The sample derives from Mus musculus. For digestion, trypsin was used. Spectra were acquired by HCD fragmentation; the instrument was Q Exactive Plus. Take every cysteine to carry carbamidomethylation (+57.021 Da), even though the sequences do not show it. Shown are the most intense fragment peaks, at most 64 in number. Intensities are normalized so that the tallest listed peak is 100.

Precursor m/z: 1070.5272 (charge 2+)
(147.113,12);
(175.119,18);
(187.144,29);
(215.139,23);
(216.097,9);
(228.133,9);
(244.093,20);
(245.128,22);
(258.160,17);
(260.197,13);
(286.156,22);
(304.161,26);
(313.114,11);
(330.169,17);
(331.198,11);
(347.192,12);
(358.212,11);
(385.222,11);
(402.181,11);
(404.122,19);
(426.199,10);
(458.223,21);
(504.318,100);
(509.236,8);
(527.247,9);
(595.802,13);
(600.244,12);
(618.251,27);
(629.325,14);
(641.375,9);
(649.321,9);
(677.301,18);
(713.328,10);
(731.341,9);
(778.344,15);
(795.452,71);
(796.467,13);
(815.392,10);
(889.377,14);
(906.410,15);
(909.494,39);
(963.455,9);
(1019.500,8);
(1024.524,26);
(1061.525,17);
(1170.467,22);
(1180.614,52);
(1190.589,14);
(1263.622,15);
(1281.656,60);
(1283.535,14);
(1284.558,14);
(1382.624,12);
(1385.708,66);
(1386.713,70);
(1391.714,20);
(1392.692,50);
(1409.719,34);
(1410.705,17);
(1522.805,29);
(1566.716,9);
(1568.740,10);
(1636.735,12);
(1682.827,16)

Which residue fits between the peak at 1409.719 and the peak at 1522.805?
A residue mass of 113.084, that of leucine or isoleucine (L/I), matches the observed gap of 113.086.

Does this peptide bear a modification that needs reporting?
The answer is no.

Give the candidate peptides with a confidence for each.
TLDQCIQTGVDNPGHPFIK - 0.99

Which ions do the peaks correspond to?
y1 147.113 | a2 187.144 | b2 215.139 | int DQ-CO 216.097 | int DQ 244.093 | int PF 245.128 | y2 260.197 | b3 330.169 | int PFI 358.212 | int QCI 402.181 | int DQC 404.122 | int VDNP 426.199 | b4 458.223 | y4 504.318 | b5-H2O 600.244 | b5 618.251 | y5 641.375 | b6-H2O 713.328 | b6 731.341 | y7 795.452 | y8 909.494 | y17++ 963.455 | y9 1024.524 | precursor-H2O++ 1061.525 | y11 1180.614 | y12 1281.656 | y13-H2O 1391.714 | y13-NH3 1392.692 | y13 1409.719 | y14 1522.805 | b15 1636.735 | y15 1682.827